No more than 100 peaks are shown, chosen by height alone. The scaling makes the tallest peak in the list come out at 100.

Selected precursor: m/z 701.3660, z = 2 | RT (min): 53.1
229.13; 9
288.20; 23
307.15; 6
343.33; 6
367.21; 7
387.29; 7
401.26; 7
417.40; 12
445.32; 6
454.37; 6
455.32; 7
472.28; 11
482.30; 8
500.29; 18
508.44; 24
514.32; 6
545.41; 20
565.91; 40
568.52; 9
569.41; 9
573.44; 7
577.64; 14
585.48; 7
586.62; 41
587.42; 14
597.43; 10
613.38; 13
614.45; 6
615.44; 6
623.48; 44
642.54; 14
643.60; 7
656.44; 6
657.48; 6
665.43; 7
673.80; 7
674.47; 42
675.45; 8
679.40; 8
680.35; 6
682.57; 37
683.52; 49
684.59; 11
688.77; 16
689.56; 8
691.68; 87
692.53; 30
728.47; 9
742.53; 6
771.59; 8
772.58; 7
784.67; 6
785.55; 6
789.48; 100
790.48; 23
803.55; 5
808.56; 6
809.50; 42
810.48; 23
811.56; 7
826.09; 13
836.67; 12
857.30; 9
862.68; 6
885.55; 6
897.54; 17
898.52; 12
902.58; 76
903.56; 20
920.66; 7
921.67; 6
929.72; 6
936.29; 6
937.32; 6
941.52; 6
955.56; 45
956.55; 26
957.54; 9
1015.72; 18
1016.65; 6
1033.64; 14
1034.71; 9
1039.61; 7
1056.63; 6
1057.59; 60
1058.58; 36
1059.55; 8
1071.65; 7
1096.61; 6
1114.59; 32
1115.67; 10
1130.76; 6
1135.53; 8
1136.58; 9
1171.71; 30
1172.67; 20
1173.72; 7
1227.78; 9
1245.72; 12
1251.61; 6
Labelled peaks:
288.20	y2
387.29	b4
417.40	y3
472.28	a5
482.30	b5-H2O
500.29	b5
508.44	y8²⁺
545.41	y4
565.91	y9²⁺
613.38	b6
614.45	b6 M+1
623.48	y10²⁺
656.44	y5-H2O
657.48	y5-NH3
674.47	y5
675.45	y5 M+1
728.47	b7
789.48	y6
790.48	y6 M+1
857.30	b8
885.55	y7-NH3
902.58	y7
903.56	y7 M+1
1015.72	y8
1016.65	y8 M+1
1096.61	b10-H2O
1114.59	b10
1115.67	b10 M+1
1130.76	y9
1227.78	b11 or y10-H2O
1245.72	y10
Candidate peptides:
1. GVDDLIDEKELR (confidence 99%)
Mods: none | Monoisotopic mass: 1400.7147 Da | Bond coverage: 9 of 11 | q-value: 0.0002 | Protein: Tyrosine--tRNA ligase (tyrS, Q18C40) | Organism: Clostridioides difficile | Observed mass: 1400.717 Da | Residues the ladder does not order: G1-V2, L11-R12

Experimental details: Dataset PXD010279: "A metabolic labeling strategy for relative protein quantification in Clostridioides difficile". This one is from Clostridioides difficile 630. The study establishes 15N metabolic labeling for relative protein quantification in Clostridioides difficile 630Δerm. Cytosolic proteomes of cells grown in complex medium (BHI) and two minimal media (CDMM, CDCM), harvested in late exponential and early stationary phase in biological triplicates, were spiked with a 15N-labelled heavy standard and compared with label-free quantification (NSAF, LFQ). Cytosolic protein from sonicated cells, 14N sample mixed 1:1 with 15N heavy standard, SDS-PAGE with 10 gel slices, in-gel trypsin digestion, iRT peptides; nanoLC C18 80 min gradient, LTQ Orbitrap Velos Pro, top-20 DDA. Digestion enzyme: trypsin. Instrument and fragmentation method: LTQ Orbitrap Velos, CID. Expect fragment mass errors of up to 0.5 m/z.